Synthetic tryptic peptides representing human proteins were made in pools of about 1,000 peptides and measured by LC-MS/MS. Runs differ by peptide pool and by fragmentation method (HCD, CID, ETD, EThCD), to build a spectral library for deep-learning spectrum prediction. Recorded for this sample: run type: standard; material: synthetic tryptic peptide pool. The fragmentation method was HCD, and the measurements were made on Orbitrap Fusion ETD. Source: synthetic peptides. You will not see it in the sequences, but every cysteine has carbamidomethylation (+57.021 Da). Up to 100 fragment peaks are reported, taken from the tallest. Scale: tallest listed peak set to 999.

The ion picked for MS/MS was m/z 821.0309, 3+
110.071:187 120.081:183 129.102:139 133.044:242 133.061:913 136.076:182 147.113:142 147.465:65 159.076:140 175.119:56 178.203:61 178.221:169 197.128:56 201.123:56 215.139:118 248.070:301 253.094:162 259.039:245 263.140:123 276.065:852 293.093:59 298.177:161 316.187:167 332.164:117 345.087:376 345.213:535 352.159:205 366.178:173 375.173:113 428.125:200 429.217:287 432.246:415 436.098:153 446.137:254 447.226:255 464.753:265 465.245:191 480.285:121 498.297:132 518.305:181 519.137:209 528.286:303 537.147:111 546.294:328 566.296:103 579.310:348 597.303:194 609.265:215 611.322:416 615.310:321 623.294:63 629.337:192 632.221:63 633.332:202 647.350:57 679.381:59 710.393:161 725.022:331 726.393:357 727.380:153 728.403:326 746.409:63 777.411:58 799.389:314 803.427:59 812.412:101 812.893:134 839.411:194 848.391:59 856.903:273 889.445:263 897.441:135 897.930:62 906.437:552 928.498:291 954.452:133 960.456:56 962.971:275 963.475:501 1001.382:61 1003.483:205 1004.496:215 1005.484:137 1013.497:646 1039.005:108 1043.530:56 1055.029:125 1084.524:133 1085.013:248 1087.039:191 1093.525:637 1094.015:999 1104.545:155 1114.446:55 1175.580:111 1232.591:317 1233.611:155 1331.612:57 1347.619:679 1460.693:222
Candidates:
1. DCCTIVDHIN[Deamidated]GATNYFFSPTK (0.98)
Modifications: deamidation on N10
Elemental formula: C107H157N27O36S2
Monoisotopic mass: 2460.0726 Da
Matched intensity: 58%
Bond coverage: 18 of 20
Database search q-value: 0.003
Residues whose order the peaks leave open: D1-C2, P19-T20
Fragment annotation: 110.071 = H immonium; 120.081 = F immonium; 129.102 = y1-H2O; 133.044 = C(cam) immonium; 136.076 = Y immonium; 147.113 = y1; 197.128 = internal TI-H2O; 215.139 = internal TI; 248.070 = a2; 253.094 = internal DH; 276.065 = b2; 332.164 = internal FSP; 345.213 = y3; 352.159 = internal VDH; 366.178 = internal DHI; 375.173 = internal CTI; 432.246 = y4; 436.098 = b3; 465.245 = internal IVDH; 519.137 = b4-H2O; 537.147 = b4; 579.310 = y5; 632.221 = b5-H2O; 726.393 = y6; 799.389 = y14++; 848.391 = y15-NH3++; 856.903 = y15++; 889.445 = y7; 897.441 = y16-H2O++; 897.930 = y16-NH3++; 906.437 = y16++; 954.452 = y17-NH3++; 962.971 = y17++; 963.475 = y17++ M+1; 1001.382 = b8; 1003.483 = y8; 1004.496 = y18-H2O++; 1013.497 = y18++; 1084.524 = y19-H2O++; 1085.013 = y19-NH3++; 1093.525 = y19++; 1094.015 = y19++ M+1; 1104.545 = y9; 1114.446 = b9; 1175.580 = y10; 1232.591 = y11; 1233.611 = y11 M+1; 1347.619 = y12; 1460.693 = y13